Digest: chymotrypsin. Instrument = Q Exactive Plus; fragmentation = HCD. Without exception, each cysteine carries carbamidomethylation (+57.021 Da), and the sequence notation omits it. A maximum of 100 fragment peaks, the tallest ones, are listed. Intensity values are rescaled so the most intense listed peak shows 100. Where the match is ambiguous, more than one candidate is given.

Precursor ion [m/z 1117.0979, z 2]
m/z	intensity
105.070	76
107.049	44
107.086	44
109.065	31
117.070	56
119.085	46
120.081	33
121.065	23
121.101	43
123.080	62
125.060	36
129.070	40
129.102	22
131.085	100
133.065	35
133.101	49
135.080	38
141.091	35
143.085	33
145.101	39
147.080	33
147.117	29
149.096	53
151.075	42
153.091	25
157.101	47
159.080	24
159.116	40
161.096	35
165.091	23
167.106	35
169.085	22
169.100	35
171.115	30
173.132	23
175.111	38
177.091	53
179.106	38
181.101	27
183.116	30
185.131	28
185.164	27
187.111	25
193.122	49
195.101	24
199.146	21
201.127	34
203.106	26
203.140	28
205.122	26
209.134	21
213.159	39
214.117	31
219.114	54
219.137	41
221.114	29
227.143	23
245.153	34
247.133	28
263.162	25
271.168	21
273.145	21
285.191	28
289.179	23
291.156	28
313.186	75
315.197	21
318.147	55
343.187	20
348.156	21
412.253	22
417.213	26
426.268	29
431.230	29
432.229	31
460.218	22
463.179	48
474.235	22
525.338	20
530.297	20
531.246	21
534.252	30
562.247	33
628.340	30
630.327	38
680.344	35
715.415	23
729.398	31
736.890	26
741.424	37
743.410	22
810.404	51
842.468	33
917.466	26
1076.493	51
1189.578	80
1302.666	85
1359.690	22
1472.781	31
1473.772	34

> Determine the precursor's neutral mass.
Neutral mass = 2 × (m/z − 1.00728) = 2232.181 Da.

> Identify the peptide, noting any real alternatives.
FAEDVGSNKGAIIGLM(ox)VGGVVIA
Conf.: firm

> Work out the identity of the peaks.
203.140 → y2
219.114 → b2
348.156 → b3
463.179 → b4
562.247 → b5
1076.493 → b11
1189.578 → b12
1302.666 → b13
1359.690 → b14
680.344 → b14²⁺
1472.781 → b15
736.890 → b15²⁺
810.404 → b16²⁺
534.252 → a5
120.081 → imm. F
1473.772 → b15 isotope

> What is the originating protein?
Amyloid-beta precursor protein (APP, P05067), residues 691 to 713.

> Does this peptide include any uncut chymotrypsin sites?
Uncut after F1 and L15; total 2.

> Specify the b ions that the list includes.
b2, b3, b4, b5, b11, b12, b13, b14, b15 and b16.